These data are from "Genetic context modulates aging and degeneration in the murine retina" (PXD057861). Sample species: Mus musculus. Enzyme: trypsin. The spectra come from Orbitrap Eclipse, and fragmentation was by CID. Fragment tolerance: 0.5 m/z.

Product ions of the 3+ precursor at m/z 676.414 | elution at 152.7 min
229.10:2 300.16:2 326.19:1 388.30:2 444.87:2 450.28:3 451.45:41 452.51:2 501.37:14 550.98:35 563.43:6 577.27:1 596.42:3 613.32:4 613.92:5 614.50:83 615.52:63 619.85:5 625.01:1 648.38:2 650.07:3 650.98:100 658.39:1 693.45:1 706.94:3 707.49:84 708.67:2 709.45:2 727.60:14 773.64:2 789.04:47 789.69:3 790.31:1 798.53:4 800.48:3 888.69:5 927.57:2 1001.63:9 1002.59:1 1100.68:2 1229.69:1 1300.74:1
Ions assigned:
451.45,y1
614.50,y2
727.60,y3
798.53,y4
927.57,y5
773.64,b4
888.69,b5
1001.63,b6
501.37,b6++
1100.68,b7
550.98,b7++
1300.74,b9
650.98,b9++
707.49,b10++
789.04,b11++
596.42,y2-H2O
452.51,y1 iso1
1002.59,b6 iso1
Proposed peptide: (tmtpro)-LELLDIVEAIYK(tmtpro)
Assignment confidence: near certain
Molecular formula: C83[13C]14H161N15[15N]4O26 | Matched intensity: 79% | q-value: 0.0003 | Species: Mus musculus | Precursor neutral mass: 2026.220 Da | Stretches of unproven order: L1-L4